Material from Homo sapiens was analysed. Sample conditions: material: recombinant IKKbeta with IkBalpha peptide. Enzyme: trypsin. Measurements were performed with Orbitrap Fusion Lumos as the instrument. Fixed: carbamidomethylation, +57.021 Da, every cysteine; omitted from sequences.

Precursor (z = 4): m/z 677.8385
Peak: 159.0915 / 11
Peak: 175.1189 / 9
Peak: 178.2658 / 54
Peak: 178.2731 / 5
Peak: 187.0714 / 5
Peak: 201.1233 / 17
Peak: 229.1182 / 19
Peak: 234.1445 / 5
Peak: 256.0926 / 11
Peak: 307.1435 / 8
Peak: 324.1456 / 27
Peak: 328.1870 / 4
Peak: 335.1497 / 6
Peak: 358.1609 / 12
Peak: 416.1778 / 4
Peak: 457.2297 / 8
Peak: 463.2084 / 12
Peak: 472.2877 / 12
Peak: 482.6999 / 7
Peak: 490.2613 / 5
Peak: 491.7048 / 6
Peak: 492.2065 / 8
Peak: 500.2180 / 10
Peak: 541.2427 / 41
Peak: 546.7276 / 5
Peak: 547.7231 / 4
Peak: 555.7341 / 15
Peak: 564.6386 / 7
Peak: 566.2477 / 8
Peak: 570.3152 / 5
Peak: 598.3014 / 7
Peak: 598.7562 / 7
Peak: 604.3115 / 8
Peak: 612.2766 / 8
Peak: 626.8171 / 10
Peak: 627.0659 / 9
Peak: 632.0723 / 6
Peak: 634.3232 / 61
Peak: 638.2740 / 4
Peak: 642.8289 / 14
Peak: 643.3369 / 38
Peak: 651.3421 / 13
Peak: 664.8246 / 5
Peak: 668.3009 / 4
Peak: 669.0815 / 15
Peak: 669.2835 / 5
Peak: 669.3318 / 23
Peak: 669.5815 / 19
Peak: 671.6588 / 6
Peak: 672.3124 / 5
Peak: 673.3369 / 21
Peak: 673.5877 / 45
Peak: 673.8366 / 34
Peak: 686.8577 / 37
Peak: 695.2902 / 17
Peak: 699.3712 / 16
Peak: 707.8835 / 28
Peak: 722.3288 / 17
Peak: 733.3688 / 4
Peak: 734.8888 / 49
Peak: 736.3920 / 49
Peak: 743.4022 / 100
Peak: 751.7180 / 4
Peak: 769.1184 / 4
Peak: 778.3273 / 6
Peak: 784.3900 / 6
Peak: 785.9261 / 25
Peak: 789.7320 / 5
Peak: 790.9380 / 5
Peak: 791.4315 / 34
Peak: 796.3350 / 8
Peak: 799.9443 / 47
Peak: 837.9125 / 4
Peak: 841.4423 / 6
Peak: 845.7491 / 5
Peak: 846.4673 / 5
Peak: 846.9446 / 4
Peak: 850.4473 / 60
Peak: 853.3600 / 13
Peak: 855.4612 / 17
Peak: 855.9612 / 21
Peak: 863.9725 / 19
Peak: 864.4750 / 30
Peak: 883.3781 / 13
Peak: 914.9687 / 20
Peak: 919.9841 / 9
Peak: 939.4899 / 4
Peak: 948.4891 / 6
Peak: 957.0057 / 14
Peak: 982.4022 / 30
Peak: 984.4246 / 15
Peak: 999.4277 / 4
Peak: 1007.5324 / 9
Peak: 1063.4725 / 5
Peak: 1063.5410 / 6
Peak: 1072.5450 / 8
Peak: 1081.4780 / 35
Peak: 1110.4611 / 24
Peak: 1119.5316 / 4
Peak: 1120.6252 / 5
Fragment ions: {"y1 +R": 175.12, "y4 +LSP": 472.29, "y10(2+)": 651.34, "y11(2+) +I": 707.88, "y12(2+) +A": 743.40, "y13(2+) +I": 799.94, "y14(2+) +Q": 863.97, "y16(2+) +GE": 957.01, "y17(2+) +T": 1007.53, "b2 +WH": 324.15, "b4 +NQ": 566.25, "b5 +E": 695.29, "b6 +T": 796.34, "b7 +G": 853.36, "b8 +E": 982.40, "b8(2+)": 491.70, "b9 +Q": 1110.46, "b9(2+)": 555.73, "b10(2+) +I": 612.28, "y10-NH3(2+)": 642.83, "y11-NH3(2+)": 699.37, "y12-NH3(2+)": 734.89, "y13-H2O(2+)": 790.94, "y13-NH3(2+)": 791.43, "y14-NH3(2+)": 855.46, "y15-NH3(2+)": 919.98, "y16-NH3(2+)": 948.49, "y18-NH3(2+)": 1063.54, "b6-H2O": 778.33, "b8-H2O(2+)": 482.70, "b9-H2O(2+)": 546.73, "precursor-H2O(4+)": 673.34, "precursor-NH3(4+)": 673.59, "int(GE)": 187.07, "int(LS)": 201.12, "int(QETG)": 416.18, "Imm-W": 159.09, "precursor-NH3(4+) iso1": 673.84, "y14-NH3(2+) iso1": 855.96, "y14(2+) iso1": 864.48}
Ranking:
1. WHNQETGEQIAIKQCRQELSPR (99%)
Formula: C114H182N38O37S
Theoretical neutral mass: 2707.3249 Da
Error: +0.0 ppm
Bonds covered: 12 of 21
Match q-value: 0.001
Protein: Inhibitor of nuclear factor kappa-B kinase subunit beta (IKBKB, O14920)